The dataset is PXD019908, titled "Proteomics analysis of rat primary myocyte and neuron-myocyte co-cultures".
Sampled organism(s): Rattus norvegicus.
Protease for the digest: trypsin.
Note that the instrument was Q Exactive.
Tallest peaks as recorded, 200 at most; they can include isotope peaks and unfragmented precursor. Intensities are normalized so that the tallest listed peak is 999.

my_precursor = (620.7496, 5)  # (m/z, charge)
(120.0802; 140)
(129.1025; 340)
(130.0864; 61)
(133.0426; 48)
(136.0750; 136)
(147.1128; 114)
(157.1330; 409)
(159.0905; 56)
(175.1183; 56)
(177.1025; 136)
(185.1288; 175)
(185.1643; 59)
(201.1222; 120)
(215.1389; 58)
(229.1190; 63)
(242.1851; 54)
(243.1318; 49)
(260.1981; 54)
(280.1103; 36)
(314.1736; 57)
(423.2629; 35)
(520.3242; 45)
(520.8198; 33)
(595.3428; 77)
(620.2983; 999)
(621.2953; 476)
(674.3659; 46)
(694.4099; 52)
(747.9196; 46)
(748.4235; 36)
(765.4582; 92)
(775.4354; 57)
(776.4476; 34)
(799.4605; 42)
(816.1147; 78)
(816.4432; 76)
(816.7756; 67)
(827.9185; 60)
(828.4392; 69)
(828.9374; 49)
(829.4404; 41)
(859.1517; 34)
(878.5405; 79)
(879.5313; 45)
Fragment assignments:
a2: 157.1330
y1-H2O: 129.1025
b2: 185.1288
imm. Y: 136.0750
y1: 147.1128
y7: 765.4582
y8: 878.5405
y21³⁺: 816.1147
y5: 595.3428
y21³⁺ isotope: 816.4432
y21³⁺ 2nd isotope: 816.7756
internal-EV: 229.1190
y1-NH3: 130.0864
b3: 314.1736
y2: 260.1981
y6: 694.4099
y3: 423.2629
Sequences that fit:
1) ALEVIKPAHILQEKEEQHQLAVTAYIK, 90%
Modifications: none | Formula: C141H231N37O41 | Intensity explained: 40% | Bonds covered: 10 of 26 | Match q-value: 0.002 | From protein: Eukaryotic translation initiation factor 3 subunit A (Eif3a, Q1JU68)